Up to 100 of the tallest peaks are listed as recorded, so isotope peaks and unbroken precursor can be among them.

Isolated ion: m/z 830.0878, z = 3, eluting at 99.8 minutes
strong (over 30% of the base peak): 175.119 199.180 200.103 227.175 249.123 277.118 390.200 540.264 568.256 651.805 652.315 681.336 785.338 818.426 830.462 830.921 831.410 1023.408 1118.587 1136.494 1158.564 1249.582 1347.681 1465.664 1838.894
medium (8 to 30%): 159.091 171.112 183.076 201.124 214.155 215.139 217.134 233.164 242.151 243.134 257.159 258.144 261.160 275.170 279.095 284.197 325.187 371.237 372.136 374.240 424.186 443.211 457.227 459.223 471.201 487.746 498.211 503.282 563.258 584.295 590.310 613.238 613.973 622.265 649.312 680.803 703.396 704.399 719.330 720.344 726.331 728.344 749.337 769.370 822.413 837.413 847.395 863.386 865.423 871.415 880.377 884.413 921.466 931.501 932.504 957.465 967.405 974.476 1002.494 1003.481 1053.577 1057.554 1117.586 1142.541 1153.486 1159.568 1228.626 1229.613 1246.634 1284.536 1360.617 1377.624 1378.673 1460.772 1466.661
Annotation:
- immonium W, 159.091
- a2+, 199.180
- b2+, 227.175
- y2-H2O+, 257.159
- y2-NH3+, 258.144
- y2+, 275.170
- b3+, 374.240
- internal IFE, 390.200
- internal FEF, 424.186
- internal PC(cam)GGV, 471.201
- y7++, 487.746
- b4+, 503.282
- internal WNYV, 563.258
- internal PSHWN, 622.265
- y6+, 837.413
- y15++, 871.415
- y7-NH3+, 957.465
- y7+, 974.476
- y9+, 1158.564
- y9+ isotope, 1159.568
- y16+, 1838.894
Putative peptide: IIFEFPPC(cam)GGVIPSHWNYVQK [probable]
Monoisotopic mass: 2487.2409 Da
Precursor error: +0.3 ppm
Share of listed intensity explained: 26%
Cleavages seen: 9 of 20
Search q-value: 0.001
Observed mass: 2487.242 Da

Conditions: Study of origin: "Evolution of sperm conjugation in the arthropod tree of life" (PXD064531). Experimental condition: organism: Cuerna striata; material: spermatostyles (pooled from several males); extract: SDS-PAGE gel slice, in-gel tryptic digest; fraction: gel slice 3. Digestion enzyme: trypsin. The data come from Orbitrap Fusion Lumos.